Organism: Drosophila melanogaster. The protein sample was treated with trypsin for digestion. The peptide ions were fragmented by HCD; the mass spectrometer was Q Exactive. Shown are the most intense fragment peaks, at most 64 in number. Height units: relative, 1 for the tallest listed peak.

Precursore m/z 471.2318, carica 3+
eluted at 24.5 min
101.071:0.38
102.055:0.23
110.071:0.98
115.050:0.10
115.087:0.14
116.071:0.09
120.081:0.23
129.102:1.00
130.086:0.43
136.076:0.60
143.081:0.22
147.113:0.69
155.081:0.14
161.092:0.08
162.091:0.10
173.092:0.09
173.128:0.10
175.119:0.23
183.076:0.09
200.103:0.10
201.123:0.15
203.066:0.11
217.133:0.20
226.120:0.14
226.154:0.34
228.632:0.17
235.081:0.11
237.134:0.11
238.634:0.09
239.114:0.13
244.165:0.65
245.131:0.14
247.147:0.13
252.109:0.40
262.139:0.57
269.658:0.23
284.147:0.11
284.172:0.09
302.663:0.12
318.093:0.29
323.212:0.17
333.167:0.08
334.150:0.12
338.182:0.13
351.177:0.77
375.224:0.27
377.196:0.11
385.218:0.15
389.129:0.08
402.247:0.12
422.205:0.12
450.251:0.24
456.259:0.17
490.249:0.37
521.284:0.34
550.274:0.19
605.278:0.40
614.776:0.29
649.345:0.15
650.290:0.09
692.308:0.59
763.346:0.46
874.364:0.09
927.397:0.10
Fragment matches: 147.113 is y(1), 262.139 is y(2), 375.224 is y(3), 490.249 is y(4), 605.278 is y(5), 692.308 is y(6), 763.346 is y(7), 351.177 is b(3), 521.284 is b(5), 649.345 is b(6), 129.102 is y(1)-H2O, 130.086 is y(1)-NH3, 333.167 is b(3)-H2O, 334.150 is b(3)-NH3, 200.103 is int AQ, 203.066 is int SD, 237.134 is int HV, 252.109 is int NH, 318.093 is int SDD, 389.129 is int ASDD, 101.071 is imm Q, 110.071 is imm H
Candidate: VNHVAQASDDLDK - high, 99%
Monoisotopic mass: 1410.6739 Da | Mass error: -0.2 ppm | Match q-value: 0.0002 | Residues whose order the peaks leave open: V1-H3, V4-A5